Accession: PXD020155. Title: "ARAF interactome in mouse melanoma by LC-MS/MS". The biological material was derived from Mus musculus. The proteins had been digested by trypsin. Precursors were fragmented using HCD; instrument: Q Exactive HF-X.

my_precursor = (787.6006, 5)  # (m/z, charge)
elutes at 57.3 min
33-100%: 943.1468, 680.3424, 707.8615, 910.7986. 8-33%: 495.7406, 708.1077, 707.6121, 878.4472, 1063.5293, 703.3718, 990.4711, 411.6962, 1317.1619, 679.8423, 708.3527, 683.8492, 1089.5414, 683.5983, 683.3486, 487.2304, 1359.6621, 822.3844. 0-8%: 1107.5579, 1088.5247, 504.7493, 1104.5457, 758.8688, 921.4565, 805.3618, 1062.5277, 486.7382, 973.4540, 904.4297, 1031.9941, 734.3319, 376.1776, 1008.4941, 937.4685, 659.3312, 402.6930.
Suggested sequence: QQHQTQAVSVPPPGLESFSSLAKPRESTAGDGPSTVSR - 0.90
Chemical formula: C167H269N51O59 | Calculated mass: 3932.9617 Da | Mass error: +1.3 ppm | Backbone bonds with an ion: 9 of 37 | Observed mass: 3932.967 Da | Order not shown by the fragments: Q1-Q6, P13-K23, P24-D31, G32-R38
Peak annotations: 376.1776: b6^2, 402.6930: b7-H2O^2, 411.6962: b7^2, 495.7406: b9-H2O^2, 504.7493: b9^2, 703.3718: y7, 734.3319: b6-NH3, 758.8688: y15^2, 805.3618: b7-NH3, 822.3844: b7, 878.4472: y26^3, 904.4297: b8-NH3, 910.7986: y27^3, 921.4565: b8, 943.1468: y28^3, 990.4711: b9-H2O, 1008.4941: b9, 1089.5414: b10-H2O, 1107.5579: b10, 1317.1619: y26^2